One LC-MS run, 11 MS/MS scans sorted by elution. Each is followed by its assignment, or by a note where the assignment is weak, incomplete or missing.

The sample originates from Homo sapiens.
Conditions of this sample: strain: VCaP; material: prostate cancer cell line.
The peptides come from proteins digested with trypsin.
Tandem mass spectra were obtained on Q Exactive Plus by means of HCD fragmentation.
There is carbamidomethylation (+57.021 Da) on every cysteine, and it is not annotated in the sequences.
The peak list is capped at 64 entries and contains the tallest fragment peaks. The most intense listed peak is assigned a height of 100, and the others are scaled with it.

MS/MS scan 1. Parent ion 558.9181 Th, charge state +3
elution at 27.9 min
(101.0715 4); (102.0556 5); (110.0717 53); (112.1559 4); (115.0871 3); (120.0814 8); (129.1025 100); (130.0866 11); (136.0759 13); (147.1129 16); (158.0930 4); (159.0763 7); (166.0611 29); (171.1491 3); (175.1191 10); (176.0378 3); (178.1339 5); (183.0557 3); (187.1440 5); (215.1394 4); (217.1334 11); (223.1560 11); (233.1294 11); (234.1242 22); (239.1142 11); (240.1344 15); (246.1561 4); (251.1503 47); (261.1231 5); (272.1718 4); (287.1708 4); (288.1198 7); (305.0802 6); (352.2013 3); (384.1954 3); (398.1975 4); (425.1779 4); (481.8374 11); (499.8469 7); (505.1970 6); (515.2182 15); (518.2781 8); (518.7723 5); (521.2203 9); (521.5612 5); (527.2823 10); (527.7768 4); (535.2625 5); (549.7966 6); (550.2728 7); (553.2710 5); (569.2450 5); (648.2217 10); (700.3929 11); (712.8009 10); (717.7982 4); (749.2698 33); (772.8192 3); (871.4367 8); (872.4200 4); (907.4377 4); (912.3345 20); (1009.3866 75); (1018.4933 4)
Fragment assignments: none
Shortlist: none found

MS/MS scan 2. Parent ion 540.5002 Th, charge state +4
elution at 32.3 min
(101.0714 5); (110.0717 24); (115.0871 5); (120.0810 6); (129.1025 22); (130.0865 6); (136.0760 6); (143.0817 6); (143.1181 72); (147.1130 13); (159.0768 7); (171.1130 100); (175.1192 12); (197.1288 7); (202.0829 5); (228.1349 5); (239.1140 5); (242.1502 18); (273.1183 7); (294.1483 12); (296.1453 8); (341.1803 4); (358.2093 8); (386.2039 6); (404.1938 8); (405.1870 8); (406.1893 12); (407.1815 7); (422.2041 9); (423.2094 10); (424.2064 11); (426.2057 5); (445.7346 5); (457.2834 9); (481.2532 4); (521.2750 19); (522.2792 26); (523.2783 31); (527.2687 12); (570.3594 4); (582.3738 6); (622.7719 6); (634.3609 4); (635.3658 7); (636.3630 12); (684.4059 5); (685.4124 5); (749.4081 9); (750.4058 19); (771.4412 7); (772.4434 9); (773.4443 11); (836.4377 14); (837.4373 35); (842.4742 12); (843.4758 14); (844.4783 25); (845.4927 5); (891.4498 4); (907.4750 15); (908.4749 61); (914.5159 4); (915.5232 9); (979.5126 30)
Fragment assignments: none
Shortlist: unknown

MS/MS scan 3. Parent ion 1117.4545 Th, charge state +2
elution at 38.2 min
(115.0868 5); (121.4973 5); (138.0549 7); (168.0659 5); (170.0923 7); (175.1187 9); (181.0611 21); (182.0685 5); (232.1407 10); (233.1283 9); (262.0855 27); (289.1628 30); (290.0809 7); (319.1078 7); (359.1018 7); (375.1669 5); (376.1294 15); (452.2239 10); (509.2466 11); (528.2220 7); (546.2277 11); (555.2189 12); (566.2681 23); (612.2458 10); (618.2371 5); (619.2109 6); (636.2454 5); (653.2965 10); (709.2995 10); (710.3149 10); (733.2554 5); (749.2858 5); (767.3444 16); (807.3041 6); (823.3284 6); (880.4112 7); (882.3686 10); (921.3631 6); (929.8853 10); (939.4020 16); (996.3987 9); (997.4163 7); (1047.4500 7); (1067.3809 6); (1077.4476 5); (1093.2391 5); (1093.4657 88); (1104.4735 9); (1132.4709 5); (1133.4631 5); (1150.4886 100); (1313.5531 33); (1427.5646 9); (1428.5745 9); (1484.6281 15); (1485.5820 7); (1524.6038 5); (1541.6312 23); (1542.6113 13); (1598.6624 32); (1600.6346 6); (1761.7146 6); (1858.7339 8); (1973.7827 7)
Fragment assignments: none
Shortlist: unidentified

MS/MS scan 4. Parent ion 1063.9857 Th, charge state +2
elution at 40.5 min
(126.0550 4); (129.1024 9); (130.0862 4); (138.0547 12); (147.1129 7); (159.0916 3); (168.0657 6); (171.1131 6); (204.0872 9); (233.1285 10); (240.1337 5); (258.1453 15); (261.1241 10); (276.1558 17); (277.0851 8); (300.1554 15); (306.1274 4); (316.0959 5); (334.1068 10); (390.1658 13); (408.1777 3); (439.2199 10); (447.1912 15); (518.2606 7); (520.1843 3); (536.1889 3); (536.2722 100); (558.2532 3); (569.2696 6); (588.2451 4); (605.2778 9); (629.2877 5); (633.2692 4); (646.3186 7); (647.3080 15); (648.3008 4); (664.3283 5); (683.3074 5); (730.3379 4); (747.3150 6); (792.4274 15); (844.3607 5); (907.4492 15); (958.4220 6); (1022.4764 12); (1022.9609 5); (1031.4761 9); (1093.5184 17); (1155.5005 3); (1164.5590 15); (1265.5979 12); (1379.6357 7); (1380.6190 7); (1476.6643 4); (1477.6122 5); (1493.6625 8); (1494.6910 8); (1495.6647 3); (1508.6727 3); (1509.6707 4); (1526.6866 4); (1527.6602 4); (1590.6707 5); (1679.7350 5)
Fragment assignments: none
Shortlist: not identified

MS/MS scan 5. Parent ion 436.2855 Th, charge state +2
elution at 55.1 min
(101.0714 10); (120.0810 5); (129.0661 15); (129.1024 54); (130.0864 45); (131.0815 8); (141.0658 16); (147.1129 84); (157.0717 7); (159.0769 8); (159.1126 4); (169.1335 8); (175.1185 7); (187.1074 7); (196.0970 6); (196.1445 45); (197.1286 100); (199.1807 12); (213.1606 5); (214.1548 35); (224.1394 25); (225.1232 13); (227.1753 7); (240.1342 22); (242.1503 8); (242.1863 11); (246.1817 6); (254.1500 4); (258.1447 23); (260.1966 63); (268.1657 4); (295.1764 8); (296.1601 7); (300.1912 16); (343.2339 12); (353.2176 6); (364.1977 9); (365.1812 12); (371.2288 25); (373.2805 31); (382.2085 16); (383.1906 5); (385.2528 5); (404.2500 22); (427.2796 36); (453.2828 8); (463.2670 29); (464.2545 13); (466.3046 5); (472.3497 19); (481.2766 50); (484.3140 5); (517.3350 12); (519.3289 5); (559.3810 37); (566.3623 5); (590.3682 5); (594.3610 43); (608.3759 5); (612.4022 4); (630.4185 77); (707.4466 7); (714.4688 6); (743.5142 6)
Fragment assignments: [(147.1129, "y1"), (260.1966, "y2"), (373.2805, "y3"), (472.3497, "y4"), (559.3810, "y5"), (630.4185, "y6"), (242.1503, "b2"), (129.1024, "y1-H2O"), (130.0864, "y1-NH3"), (242.1863, "y2-H2O"), (612.4022, "y6-H2O"), (224.1394, "b2-H2O"), (225.1232, "b2-NH3"), (295.1764, "b3-H2O"), (296.1601, "b3-NH3"), (382.2085, "b4-H2O"), (383.1906, "b4-NH3"), (481.2766, "b5-H2O"), (594.3610, "b6-H2O"), (707.4466, "b7-H2O"), (101.0714, "a1"), (214.1548, "a2"), (427.2796, "precursor-H2O^2"), (131.0815, "internal-AS-CO"), (141.0658, "internal-AS-H2O"), (159.0769, "internal-AS"), (159.1126, "internal-SV-CO"), (187.1074, "internal-SV"), (199.1807, "internal-IL-CO"), (213.1606, "internal-VI"), (227.1753, "internal-IL"), (240.1342, "internal-ASV-H2O"), (258.1447, "internal-ASV"), (300.1912, "internal-SVI"), (371.2288, "internal-LASV")]
Shortlist:
1) QLASVILK - high
Precursor mass error: +3.0 ppm; Share of listed intensity explained: 69%; Taxon: Homo sapiens

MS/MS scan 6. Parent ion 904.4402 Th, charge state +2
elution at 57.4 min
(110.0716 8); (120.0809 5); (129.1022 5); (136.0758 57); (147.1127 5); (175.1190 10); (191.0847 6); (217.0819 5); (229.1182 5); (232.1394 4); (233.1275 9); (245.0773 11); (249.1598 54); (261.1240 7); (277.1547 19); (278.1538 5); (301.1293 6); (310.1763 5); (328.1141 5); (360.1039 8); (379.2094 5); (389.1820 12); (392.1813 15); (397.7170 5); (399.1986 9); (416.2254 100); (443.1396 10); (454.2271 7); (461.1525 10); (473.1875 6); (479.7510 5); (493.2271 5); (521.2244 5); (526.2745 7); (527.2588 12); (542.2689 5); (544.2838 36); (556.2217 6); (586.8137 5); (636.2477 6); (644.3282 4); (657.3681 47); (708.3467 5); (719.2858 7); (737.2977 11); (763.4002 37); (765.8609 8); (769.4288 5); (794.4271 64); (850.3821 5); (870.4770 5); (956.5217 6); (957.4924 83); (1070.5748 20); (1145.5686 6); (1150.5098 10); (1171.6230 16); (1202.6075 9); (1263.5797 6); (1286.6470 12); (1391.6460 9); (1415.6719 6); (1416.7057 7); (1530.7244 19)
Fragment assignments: none
Shortlist: not identified

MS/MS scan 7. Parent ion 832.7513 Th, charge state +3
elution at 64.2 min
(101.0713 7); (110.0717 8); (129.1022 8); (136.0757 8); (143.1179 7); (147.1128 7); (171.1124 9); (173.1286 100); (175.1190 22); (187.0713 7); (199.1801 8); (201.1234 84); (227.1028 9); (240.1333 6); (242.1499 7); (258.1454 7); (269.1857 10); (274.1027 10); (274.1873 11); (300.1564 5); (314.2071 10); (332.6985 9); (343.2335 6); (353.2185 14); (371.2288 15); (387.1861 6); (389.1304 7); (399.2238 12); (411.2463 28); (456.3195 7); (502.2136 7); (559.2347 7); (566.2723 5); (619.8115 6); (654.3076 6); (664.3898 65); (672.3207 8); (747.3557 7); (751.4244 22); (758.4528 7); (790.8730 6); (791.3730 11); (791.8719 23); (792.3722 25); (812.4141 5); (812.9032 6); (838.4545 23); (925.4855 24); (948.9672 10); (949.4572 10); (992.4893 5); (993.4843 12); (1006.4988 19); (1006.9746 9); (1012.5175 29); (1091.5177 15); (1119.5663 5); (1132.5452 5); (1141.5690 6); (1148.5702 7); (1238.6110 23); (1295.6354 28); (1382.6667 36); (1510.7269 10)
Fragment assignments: none
Shortlist: unassigned

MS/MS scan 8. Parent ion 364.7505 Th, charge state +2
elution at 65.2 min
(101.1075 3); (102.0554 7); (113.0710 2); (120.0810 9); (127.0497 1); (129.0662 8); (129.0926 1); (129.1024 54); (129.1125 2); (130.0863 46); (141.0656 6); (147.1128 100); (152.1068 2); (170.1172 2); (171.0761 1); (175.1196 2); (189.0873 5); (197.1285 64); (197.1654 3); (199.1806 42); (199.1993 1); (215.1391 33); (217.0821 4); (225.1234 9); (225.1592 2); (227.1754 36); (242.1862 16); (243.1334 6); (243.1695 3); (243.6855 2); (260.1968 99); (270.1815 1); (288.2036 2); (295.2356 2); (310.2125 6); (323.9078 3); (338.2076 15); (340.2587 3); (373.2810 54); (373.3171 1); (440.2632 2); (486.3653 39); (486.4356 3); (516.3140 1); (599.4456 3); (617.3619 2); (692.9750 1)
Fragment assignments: none
Shortlist: unassigned

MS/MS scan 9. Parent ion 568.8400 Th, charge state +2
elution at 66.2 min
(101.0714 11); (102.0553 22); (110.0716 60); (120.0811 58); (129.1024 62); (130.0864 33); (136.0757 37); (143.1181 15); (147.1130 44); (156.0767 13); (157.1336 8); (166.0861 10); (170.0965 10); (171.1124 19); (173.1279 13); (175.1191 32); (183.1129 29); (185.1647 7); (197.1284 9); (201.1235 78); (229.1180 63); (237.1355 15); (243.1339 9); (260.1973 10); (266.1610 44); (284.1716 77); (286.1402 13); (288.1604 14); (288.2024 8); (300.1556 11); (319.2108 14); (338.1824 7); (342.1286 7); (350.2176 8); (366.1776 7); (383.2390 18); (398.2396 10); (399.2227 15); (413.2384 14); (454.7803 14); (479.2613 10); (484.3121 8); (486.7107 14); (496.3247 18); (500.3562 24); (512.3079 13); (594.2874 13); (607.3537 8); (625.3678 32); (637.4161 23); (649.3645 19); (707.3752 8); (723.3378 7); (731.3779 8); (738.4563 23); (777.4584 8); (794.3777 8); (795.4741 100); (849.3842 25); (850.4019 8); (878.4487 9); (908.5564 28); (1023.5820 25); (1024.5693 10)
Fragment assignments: [(147.1130, "y1"), (284.1716, "y2"), (383.2390, "y3"), (496.3247, "y4"), (625.3678, "y5"), (738.4563, "y6"), (795.4741, "y7"), (398.2396, "y7^2"), (908.5564, "y8"), (454.7803, "y8^2"), (1023.5820, "y9"), (229.1180, "b2"), (399.2227, "b4"), (512.3079, "b5"), (129.1024, "y1-H2O"), (130.0864, "y1-NH3"), (266.1610, "y2-H2O"), (607.3537, "y5-H2O"), (777.4584, "y7-H2O"), (201.1235, "a2"), (484.3121, "a5"), (143.1181, "internal-IG-CO"), (171.1124, "internal-IG"), (237.1355, "internal-VH"), (243.1339, "internal-LE"), (286.1402, "internal-DIG"), (300.1556, "internal-GLE"), (350.2176, "internal-LVH"), (413.2384, "internal-IGLE"), (479.2613, "internal-ELVH"), (102.0553, "imm. E"), (110.0716, "imm. H")]
Shortlist:
1) LDIGLELVHK - high
Precursor mass error: +4.7 ppm; Share of listed intensity explained: 66%; Taxon: Homo sapiens

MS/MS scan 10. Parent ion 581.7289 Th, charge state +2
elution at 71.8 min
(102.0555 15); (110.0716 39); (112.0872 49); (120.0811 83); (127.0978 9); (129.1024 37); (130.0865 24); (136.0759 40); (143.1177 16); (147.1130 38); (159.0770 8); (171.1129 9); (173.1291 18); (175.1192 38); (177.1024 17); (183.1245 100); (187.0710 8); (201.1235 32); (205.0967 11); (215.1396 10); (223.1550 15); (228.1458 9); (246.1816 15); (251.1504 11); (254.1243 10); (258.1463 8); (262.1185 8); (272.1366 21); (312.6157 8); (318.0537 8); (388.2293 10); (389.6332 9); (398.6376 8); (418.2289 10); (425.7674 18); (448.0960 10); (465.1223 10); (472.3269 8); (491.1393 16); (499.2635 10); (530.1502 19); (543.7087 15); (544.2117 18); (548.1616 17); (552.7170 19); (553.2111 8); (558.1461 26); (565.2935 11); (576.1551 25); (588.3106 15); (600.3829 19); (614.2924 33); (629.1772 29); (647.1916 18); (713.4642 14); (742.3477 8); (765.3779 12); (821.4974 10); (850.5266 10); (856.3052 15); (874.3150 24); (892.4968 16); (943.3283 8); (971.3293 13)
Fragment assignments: none
Shortlist: none found

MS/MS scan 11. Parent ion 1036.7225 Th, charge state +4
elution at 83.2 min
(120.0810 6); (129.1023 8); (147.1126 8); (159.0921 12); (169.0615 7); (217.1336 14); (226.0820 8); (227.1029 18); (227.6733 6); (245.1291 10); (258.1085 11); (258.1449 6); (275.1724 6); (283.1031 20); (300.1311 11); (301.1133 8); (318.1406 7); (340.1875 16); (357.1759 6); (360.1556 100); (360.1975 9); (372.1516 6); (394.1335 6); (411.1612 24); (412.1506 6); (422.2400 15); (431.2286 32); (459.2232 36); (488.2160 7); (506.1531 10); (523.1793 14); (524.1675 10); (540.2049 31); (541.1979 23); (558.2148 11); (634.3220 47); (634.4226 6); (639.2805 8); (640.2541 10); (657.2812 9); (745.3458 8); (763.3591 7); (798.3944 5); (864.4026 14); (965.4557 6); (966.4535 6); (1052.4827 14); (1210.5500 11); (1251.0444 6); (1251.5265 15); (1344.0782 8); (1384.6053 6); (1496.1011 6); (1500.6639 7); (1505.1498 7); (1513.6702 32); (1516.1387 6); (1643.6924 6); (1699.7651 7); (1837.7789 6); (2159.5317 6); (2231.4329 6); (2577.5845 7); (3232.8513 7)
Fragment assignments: none
Shortlist: unassigned